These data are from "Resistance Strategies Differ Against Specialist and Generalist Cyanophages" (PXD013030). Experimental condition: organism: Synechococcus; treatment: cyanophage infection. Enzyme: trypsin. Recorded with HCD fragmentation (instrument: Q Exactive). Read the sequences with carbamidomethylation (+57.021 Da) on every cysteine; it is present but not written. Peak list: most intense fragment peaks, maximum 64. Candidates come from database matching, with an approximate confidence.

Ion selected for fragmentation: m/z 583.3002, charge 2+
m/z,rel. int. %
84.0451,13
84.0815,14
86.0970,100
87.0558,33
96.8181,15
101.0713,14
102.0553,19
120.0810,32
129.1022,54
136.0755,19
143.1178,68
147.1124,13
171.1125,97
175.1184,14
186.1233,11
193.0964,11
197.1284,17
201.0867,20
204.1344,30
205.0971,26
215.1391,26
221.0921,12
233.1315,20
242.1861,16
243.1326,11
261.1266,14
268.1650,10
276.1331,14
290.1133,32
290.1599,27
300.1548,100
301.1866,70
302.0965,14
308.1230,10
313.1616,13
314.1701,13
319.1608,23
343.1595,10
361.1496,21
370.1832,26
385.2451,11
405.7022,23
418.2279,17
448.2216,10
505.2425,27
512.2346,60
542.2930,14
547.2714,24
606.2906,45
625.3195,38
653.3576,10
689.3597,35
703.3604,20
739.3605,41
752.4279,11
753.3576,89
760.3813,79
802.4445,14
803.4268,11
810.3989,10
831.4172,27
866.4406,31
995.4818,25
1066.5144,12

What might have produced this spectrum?
  VAEIFTGM[+15.9949]PGK [near certain]

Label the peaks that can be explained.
{"y1+": 147.11, "y2+": 204.13, "y3+": 301.19, "y4+": 448.22, "y5+": 505.24, "y6+": 606.29, "y7+": 753.36, "y8+": 866.44, "y9+": 995.48, "y10+": 1066.51, "b2+": 171.11, "b3+": 300.15, "y1-H2O+": 129.10, "y2-H2O+": 186.12, "y7-CH4SO+": 689.36, "y8-CH4SO+": 802.44, "b5-H2O+": 542.29, "a2+": 143.12, "internal AE": 201.09, "internal EI-CO": 215.14, "internal EI": 243.13, "internal AEI": 314.17, "immonium E-H2O": 84.05, "immonium K-NH3": 84.08, "immonium L/I": 86.10, "immonium E": 102.06, "immonium F": 120.08}

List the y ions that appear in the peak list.
y1, y2, y3, y4, y5, y6, y7, y8, y9 and y10.

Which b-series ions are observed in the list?
b2 and b3.

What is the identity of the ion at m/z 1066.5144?
Peak at m/z 1066.5144, assigned y10+: the last 10 residues (AEIFTGMPGK), charge 1+.

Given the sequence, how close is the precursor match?
m/z calculated: 583.2997. Resulting error: +0.8 ppm.